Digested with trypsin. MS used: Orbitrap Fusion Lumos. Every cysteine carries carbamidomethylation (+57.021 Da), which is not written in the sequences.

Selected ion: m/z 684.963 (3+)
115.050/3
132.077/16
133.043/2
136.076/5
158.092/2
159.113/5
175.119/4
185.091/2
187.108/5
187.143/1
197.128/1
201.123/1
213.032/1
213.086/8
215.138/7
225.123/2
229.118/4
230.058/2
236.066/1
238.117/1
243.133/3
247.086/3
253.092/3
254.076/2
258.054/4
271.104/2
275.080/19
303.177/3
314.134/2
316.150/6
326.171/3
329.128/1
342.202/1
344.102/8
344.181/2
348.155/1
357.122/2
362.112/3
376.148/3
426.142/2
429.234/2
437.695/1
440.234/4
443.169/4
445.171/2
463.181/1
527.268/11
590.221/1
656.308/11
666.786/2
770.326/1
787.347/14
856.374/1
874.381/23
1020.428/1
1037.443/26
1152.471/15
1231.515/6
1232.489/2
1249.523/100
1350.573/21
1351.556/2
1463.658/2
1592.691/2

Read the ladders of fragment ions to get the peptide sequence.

Neutral mass 2051.867 Da (precursor m/z 684.963, 3+).

Stepping through the y ions from the C-terminus, beginning from water plus a proton (19.018):
y1 175.119: +156.101 = R
y2 303.177: +128.058 = Q
y3 440.234: +137.057 = H
y4 527.268: +87.034 = S
y5 656.308: +129.040 = E
y6 787.347: +131.039 = M
y7 874.381: +87.034 = S
y8 1037.443: +163.062 = Y
y9 1152.471: +115.028 = D
y10 1249.523: +97.052 = P
y11 1350.573: +101.050 = T
y12 1463.658: +113.085 = L/I
y13 1592.691: +129.033 = E
From the end of the y ladder to the whole peptide (MH+): 460.18 = unidentified residues

We read the b series from the N-terminus, starting from a proton (1.007):
b2 275.080: +274.073 = possibly C(+57.02) + N
b3 362.112: +87.032 = S
b5 590.221: +228.109 = possibly D + L/I, or E + V, or M + P

Joining the ladders at b 362.112 and y 1592.691: 99.08 = V

So far the sequence reads [gap 274.073]SVELTPDYSMESHQR, with masses in place of the unread parts. Each L may be isoleucine.

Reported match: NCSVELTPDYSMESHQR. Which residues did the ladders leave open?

Gap 274.073 -> NC[Carbamidomethyl] (274.074)
Whole peptide: calculated 2051.868 Da, measured 2051.867.

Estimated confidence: high
Annotated peaks: 175.119 y1; 303.177 y2; 440.234 y3; 527.268 y4; 656.308 y5; 787.347 y6; 874.381 y7; 437.695 y7++; 1037.443 y8; 1152.471 y9; 1249.523 y10; 1350.573 y11; 1463.658 y12; 1592.691 y13; 275.080 b2; 362.112 b3; 590.221 b5; 158.092 y1-NH3; 770.326 y6-NH3; 856.374 y7-H2O; 1020.428 y8-NH3; 1231.515 y10-H2O; 1232.489 y10-NH3; 666.786 y11-H2O++; 258.054 b2-NH3; 344.102 b3-H2O; 443.169 b4-H2O; 247.086 a2; 159.113 internal SV-CO; 185.091 internal PD-CO; 187.108 internal SV; 187.143 internal LT-CO; 197.128 internal LT-H2O; 201.123 internal VE-CO; 213.086 internal PD; 215.138 internal LT; 225.123 internal EL-H2O; 229.118 internal VE; 243.133 internal EL; 314.134 internal TPD; 316.150 internal SVE; 326.171 internal ELT-H2O; 342.202 internal VEL; 344.181 internal ELT; 376.148 internal PDY; 429.234 internal SVEL; 463.181 internal PDYS; 133.043 Imm-C(cam); 136.076 Imm-Y